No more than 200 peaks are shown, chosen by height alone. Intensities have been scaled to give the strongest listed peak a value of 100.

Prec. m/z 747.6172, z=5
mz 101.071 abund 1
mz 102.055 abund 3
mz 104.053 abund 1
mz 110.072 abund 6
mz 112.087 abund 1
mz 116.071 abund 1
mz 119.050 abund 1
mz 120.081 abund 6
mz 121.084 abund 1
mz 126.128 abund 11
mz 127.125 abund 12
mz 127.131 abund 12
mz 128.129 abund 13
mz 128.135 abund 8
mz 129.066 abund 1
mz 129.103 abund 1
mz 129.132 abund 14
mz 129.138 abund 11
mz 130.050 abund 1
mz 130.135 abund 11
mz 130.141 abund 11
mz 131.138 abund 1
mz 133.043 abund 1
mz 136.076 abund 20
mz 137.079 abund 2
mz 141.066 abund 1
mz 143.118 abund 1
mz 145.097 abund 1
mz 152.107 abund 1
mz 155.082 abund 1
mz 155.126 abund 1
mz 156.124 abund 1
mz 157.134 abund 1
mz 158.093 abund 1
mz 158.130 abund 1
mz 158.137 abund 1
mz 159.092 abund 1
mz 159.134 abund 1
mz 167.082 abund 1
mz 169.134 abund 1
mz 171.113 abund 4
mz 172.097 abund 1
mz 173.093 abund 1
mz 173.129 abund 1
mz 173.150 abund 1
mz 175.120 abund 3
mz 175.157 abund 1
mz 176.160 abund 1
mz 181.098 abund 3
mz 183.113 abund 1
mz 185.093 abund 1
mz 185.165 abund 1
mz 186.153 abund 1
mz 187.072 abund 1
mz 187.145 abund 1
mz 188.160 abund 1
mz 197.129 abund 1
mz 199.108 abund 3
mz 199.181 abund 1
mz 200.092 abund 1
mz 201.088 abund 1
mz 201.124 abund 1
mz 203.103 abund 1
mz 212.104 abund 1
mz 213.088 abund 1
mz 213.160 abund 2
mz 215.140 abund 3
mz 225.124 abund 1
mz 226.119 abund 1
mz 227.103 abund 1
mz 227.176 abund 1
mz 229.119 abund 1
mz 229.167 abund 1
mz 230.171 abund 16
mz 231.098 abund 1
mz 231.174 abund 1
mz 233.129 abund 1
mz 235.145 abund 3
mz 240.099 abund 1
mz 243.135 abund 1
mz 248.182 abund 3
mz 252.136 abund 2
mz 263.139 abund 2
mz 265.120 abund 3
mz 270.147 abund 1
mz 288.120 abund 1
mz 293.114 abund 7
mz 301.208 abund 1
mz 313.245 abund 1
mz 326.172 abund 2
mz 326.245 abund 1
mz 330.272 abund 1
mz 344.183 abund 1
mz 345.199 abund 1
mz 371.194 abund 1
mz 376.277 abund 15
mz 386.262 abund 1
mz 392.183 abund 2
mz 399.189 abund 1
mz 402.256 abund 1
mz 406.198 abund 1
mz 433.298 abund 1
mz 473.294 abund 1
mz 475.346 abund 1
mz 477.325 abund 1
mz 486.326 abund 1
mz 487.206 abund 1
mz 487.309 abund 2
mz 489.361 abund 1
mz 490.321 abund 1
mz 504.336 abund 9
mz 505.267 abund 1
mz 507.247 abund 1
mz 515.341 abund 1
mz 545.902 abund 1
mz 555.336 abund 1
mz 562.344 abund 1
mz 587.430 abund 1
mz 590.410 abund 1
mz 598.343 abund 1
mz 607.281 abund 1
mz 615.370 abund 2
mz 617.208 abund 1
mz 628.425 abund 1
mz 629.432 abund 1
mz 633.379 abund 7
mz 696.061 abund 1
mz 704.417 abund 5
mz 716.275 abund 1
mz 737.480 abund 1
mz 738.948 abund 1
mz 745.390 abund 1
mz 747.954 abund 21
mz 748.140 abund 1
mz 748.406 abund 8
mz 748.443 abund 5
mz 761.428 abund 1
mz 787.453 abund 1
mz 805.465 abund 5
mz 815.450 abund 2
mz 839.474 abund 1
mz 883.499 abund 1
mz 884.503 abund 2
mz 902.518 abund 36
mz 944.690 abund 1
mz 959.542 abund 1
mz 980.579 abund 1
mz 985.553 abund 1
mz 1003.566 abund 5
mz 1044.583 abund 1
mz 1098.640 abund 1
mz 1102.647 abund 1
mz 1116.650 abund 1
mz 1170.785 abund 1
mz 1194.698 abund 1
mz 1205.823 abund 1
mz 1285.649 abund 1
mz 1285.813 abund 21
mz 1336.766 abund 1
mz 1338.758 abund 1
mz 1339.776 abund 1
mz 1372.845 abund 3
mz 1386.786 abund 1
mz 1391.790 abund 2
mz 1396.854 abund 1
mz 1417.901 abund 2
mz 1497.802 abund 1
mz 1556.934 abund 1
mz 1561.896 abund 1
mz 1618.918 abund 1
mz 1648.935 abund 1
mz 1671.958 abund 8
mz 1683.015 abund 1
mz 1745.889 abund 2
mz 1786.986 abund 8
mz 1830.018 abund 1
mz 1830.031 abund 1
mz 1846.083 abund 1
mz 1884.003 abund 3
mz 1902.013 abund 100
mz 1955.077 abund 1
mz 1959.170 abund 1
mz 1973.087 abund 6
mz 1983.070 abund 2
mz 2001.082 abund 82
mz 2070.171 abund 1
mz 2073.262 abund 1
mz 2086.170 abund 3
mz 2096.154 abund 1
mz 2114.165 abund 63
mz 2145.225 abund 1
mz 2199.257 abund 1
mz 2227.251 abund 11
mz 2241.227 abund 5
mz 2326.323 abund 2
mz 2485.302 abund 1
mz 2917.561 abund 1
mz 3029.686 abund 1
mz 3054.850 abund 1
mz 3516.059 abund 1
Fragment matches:
376.277,y1 +K[+229.1629]
504.336,y2 +Q
633.379,y3 +E
704.417,y4 +A
805.465,y5 +T
902.518,y6 +P
1003.566,y7 +T
1116.650,y8 +L
587.430,b1 +[+229.1629]-K[+229.1629]
944.690,b2 +K[+229.1629]
1170.785,b4 +PE
1285.813,b5 +D
1372.845,b6 +S
1556.934,b8 +PS
1671.958,b9 +D
1786.986,b10 +D
1902.013,b11 +D
2001.082,b12 +V
2114.165,b13 +L
2227.251,b14 +I
2326.323,b15 +V
486.326,y2-H2O
487.309,y2-NH3
615.370,y3-H2O
787.453,y5-H2O
884.503,y6-H2O
985.553,y7-H2O
1098.640,y8-H2O
1884.003,b11-H2O
1983.070,b12-H2O
2096.154,b13-H2O
1973.087,a12
2086.170,a13
2199.257,a14
145.097,TA-CO internal
155.082,TA-H2O internal
167.082,SP-H2O internal
171.113,TP-CO internal
173.093,TA internal
181.098,TP-H2O internal
185.093,SP internal
185.165,VL-CO internal
187.145,LT-CO internal
197.129,LT-H2O internal
199.108,TP internal
199.181,LI-CO internal
201.088,AE internal
213.160,VL internal
215.140,LT internal
225.124,EL-H2O internal
227.103,PE internal
227.176,LI internal
235.145,VY-CO internal
243.135,EL internal
252.136,PTA-H2O internal
263.139,VY internal
265.120,YE-CO internal
270.147,PTA internal
293.114,YE internal
326.172,ELT-H2O internal
326.245,VLI internal
344.183,ELT internal
371.194,TPTA internal
392.183,VYE internal
399.189,PTAE internal
406.198,YEL internal
505.267,IVYE internal
507.247,YELT internal
101.071,imm(Q)
102.055,imm(E)
136.076,imm(Y)
230.171,intact tag
126.128,tag reporter
127.125,tag reporter
127.131,tag reporter
128.129,tag reporter
128.135,tag reporter
129.132,tag reporter
129.138,tag reporter
130.135,tag reporter
130.141,tag reporter
131.138,tag reporter
137.079,imm(Y) iso1
231.174,intact tag iso1
Candidates:
#1 [+229.1629]-K[+229.1629]K[+229.1629]PEDSPSDDDVLIVYELTPTAEQK[+229.1629]: firm, 99%
Monoisotopic mass: 3733.0485 Da | Mass error: +0.3 ppm | Explained intensity: 82% | Bonds covered: 21 of 24 | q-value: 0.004 | Measured neutral mass: 3733.050 Da | Residues the ladder does not order: P3-E4, P7-S8, Y16-E17

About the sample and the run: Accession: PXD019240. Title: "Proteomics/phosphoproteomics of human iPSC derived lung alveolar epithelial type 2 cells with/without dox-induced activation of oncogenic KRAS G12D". The sample was prepared from Homo sapiens. Experimental condition: strain: iPSC line with NKX2-1 GFP and SFTPC tdTomato reporters; material: iPSC-derived alveolar epithelial type 2 cells; genotype: doxycycline-inducible KRAS G12D in AAVS1; extract: whole proteome; tmt mix: doxycycline vs vehicle. Protein digestion was performed with trypsin. Source instrument: Q Exactive HF-X. Fragment peaks have been charge-reduced to 1+ wherever their charge could be determined.